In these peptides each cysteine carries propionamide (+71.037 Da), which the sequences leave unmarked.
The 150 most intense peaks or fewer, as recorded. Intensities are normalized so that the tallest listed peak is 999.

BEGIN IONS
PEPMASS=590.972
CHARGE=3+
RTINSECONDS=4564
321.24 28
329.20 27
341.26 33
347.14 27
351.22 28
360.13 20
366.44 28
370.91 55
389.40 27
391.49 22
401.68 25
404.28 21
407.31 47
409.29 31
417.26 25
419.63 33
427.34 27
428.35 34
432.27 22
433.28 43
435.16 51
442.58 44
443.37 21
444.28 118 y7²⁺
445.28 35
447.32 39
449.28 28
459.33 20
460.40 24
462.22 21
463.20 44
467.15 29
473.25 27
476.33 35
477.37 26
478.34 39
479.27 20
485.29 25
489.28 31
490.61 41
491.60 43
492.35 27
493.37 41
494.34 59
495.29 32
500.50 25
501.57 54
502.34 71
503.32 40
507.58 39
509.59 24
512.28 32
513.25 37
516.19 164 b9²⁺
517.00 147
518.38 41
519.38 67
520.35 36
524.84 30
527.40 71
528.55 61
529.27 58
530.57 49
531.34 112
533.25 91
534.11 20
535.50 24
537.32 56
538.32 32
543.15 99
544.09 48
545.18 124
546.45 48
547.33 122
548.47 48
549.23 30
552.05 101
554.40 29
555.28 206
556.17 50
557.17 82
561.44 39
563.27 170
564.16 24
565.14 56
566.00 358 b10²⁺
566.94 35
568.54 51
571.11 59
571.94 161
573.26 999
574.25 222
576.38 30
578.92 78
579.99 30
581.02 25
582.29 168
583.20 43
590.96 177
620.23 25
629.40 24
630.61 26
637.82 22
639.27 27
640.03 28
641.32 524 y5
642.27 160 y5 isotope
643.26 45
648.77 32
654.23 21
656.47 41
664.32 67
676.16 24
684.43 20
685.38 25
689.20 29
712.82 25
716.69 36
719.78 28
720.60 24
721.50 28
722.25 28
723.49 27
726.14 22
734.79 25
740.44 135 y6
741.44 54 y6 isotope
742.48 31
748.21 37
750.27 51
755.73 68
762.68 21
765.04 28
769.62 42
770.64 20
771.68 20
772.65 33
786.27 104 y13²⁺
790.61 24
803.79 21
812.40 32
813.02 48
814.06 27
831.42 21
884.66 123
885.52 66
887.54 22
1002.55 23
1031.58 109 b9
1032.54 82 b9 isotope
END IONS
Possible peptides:
1) AEIKDVLDFVFDTMK - 99%
Elemental formula: C81H127N17O25S
Matched intensity: 20%
Bond coverage: 4 of 14
Neutral mass: 1769.894 Da

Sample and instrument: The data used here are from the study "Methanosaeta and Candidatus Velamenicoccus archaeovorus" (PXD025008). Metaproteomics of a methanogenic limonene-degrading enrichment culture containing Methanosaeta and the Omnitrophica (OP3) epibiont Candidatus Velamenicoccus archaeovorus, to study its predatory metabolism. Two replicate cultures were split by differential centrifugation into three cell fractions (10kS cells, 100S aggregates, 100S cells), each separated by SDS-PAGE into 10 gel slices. Recorded for this sample: run type: fraction series; organism: Methanosaeta and Candidatus Velamenicoccus archaeovorus (enrichment culture); material: cells; medium: methanogenic medium with limonene as carbon source; extract: 10 000 S pellet (10kS cells); fraction: gel slice 02. The enzyme used for digestion was trypsin. Peptides were fragmented with CID and the spectra were recorded on LTQ Orbitrap Velos. MS2 resolution: low (0.5 m/z tolerance).